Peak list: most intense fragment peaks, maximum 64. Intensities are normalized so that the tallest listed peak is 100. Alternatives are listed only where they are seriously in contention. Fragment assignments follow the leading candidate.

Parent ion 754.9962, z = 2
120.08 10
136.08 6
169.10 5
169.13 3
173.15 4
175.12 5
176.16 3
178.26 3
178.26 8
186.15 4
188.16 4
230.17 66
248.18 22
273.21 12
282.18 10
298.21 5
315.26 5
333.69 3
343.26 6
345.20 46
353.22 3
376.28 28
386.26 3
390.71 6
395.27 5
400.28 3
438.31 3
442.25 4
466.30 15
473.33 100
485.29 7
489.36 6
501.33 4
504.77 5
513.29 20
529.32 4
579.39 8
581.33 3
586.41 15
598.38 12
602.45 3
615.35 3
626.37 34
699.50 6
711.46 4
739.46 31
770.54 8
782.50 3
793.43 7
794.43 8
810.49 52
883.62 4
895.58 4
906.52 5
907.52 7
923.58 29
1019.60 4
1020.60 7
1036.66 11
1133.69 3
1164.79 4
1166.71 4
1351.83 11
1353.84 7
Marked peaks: {"376.28": "y1", "473.33": "y2", "586.41": "y3", "699.50": "y4", "770.54": "y5", "883.62": "y6", "1164.79": "y9", "345.20": "b1", "442.25": "b2", "513.29": "b3", "626.37": "b4", "739.46": "b5", "810.49": "b6", "923.58": "b7", "1036.66": "b8", "485.29": "a3", "598.38": "a4", "711.46": "a5", "782.50": "a6", "895.58": "a7", "169.10": "int PA", "282.18": "int PAL", "298.21": "int ALL", "395.27": "int PALL", "466.30": "int PALLA", "579.39": "int PALLAI", "230.17": "tag ion"}
Candidates, best first:
  [+229.1629]-DPALLAIIPK[+229.1629], probability 99%
Modifications: a TMT 6/10/11-plex tag on the N-terminus and a TMT 6/10/11-plex tag on K10 | Formula: C66[13C]8H127N13[15N]2O17 | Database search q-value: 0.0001 | Neutral mass: 1507.978 Da
Apparently also in the isolation window: [+229.1629]-LGTYELLLK[+229.1629] (2+, m/z 754.48): b2 400.28, y2 489.36, b3 501.33, y3 602.45, b5 793.43, b6 906.52, b7 1019.60

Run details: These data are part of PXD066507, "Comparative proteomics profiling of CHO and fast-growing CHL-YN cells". The sample was sourced from Cricetulus griseus. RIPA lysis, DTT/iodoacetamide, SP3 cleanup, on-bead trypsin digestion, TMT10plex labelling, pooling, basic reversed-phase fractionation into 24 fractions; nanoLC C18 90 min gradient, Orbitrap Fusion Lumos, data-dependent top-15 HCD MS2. Proteins were cut into peptides with trypsin. Acquisition details: instrument Orbitrap Fusion Lumos, fragmentation HCD.